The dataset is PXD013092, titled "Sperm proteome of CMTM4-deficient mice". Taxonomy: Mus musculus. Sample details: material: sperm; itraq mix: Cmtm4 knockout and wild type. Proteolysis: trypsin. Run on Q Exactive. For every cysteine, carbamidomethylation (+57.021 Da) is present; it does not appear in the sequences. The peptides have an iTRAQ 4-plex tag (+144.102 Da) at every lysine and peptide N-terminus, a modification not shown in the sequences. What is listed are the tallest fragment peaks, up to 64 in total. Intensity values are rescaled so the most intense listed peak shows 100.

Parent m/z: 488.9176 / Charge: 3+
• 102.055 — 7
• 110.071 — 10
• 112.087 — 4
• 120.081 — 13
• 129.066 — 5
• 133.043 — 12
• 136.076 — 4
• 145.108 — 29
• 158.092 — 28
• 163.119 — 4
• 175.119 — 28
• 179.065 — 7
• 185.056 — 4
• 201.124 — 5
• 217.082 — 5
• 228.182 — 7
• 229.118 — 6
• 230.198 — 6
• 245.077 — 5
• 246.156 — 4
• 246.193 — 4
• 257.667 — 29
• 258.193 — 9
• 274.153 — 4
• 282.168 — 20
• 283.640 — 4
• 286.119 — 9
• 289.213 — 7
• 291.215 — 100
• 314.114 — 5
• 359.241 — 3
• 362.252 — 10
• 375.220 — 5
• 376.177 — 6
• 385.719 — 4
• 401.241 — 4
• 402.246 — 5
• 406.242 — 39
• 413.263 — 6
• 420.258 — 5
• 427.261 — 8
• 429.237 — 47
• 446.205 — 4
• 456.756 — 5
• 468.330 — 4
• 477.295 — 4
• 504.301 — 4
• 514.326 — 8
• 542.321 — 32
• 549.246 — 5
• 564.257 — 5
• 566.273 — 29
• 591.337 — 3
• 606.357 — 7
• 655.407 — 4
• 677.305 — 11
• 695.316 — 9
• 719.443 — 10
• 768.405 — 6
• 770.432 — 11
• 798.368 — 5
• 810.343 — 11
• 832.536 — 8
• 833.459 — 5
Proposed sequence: HFILDECDK
Estimated confidence: confident
Molecular formula: C59[13C]6H101N15[15N]2O19S
Species: Mus musculus
Measured neutral mass: 1463.731 Da
Peak identities:
* 291.215 = y1
* 406.242 = y2
* 566.273 = y3
* 283.640 = y3^2
* 695.316 = y4
* 810.343 = y5
* 282.168 = b1
* 429.237 = b2
* 542.321 = b3
* 655.407 = b4
* 770.432 = b5
* 385.719 = b5^2
* 549.246 = y3-NH3
* 677.305 = y4-H2O
* 401.241 = a2
* 514.326 = a3
* 201.124 = LD-CO internal
* 217.082 = DE-CO internal
* 229.118 = LD internal
* 245.077 = DE internal
* 102.055 = imm E
* 110.071 = imm H
* 120.081 = imm F
* 133.043 = imm C(cam)
* 145.108 = intact tag